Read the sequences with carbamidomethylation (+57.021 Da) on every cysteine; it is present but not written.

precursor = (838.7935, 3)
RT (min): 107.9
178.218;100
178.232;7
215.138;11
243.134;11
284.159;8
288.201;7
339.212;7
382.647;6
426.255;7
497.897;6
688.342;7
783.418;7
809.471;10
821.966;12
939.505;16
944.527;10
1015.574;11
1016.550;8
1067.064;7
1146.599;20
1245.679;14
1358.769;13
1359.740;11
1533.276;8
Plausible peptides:
1) ELLSTITDPSVIVMADWLK(+114.04)IR (prob. 0.90)
Modifications: a diglycine remnant of ubiquitin on K19 | Chemical formula: C113H188N28O34S | Calculated monoisotopic mass: 2513.3563 Da | Mass error: +0.9 ppm | Explained intensity: 32% | Bonds covered: 7 of 20 | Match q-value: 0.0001 | Protein's organism: Homo sapiens
Marked peaks:
a2	215.138
b2	243.134
PSV internal	284.159
y2	288.201
y6	944.527
y7	1015.574
y8	1146.599
y9	1245.679
y10	1358.769

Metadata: Organism of origin: Homo sapiens. Experimental condition: strain: HEK293T; material: cells; genotype: mysterin RING finger mutant (H4014N) overexpression; extract: K-ε-GG ubiquitin remnant peptide enrichment. The enzyme used for digestion was trypsin. Spectra were acquired by HCD fragmentation; the instrument was Orbitrap Fusion Lumos.